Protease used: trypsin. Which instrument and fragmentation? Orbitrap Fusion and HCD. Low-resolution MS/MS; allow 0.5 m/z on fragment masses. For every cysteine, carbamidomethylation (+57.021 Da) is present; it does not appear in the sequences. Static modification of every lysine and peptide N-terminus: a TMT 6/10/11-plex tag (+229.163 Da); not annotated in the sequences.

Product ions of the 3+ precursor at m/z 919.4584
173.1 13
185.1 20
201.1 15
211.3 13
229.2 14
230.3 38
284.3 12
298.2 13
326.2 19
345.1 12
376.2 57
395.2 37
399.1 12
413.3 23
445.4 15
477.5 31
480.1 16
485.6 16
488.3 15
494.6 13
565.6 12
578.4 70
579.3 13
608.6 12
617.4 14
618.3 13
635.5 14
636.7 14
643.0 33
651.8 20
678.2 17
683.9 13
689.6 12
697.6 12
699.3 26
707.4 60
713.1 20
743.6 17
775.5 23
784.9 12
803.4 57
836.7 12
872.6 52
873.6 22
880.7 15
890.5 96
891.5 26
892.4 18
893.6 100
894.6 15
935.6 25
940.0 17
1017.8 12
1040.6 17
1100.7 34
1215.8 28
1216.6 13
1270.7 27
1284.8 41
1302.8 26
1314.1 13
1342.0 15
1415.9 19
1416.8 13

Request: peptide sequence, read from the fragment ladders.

Taking the precursor at m/z 919.4584 with its charge of 3+, we get a neutral mass of 2755.353 Da.

Reading the y ions from the C-terminus, with water plus a proton (19.018) as the start:
y1 376.2: +357.2 = K(+229.16)
y2 477.5: +101.3 = T
y3 578.4: +100.9 = T
y4 707.4: +129.0 = E
y5 893.6: +186.2 = W
y6 1040.6: +147.0 = F
y8 1270.7: +230.1 = tentatively D + D, or E + T, or M + V, order unknown
y9 1342.0: +71.3 = A
MH+ - last y ion: 1414.4 = a stretch that the mass alone does not identify

b series (read from the N-terminus; start 1.007, a proton):
b2 488.3: +487.3 = a gap consistent with E + E, after taking off the terminal +229.16
b3 617.4: +129.1 = E
b? 803.4: +186.0 = tentatively W, or A + D, or E + G, or S + V, order unknown
b? 890.5: +87.1 = S
b? 1100.7: +210.2 = tentatively L/I + P, order unknown
b? 1215.8: +115.1 = D
b? 1302.8: +87.0 = S
b? 1415.9: +113.1 = L/I

That gives [487.3 Da]E[186.0 Da]S[210.2 Da]DSLA[230.1 Da]FWETTK; these steps do not settle the rest. Each L may be isoleucine.

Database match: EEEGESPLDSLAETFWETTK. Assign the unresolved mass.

[TMT6plex]-EE weighs 487.248, for the gap of 487.3.
GE weighs 186.064, for the gap of 186.0.
PL weighs 210.137, for the gap of 210.2.
ET weighs 230.090, for the gap of 230.1.
Total: 2755.348 Da calculated, 2755.353 Da from the precursor.

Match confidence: 0.99
Identified fragments: 376.2 -> y1, 477.5 -> y2, 488.3 -> b2, 578.4 -> y3, 579.3 -> y3 iso1, 617.4 -> b3, 643.0 -> b10-18(2+), 651.8 -> b10(2+), 689.6 -> y4-18, 707.4 -> y4, 803.4 -> b5, 872.6 -> b6-18, 873.6 -> b6-18 iso1, 890.5 -> b6, 891.5 -> b6 iso1, 893.6 -> y5, 894.6 -> y5 iso1, 1040.6 -> y6, 1100.7 -> b8, 1215.8 -> b9, 1270.7 -> y8, 1302.8 -> b10, 1342.0 -> y9, 1415.9 -> b11, 1416.8 -> b11 iso1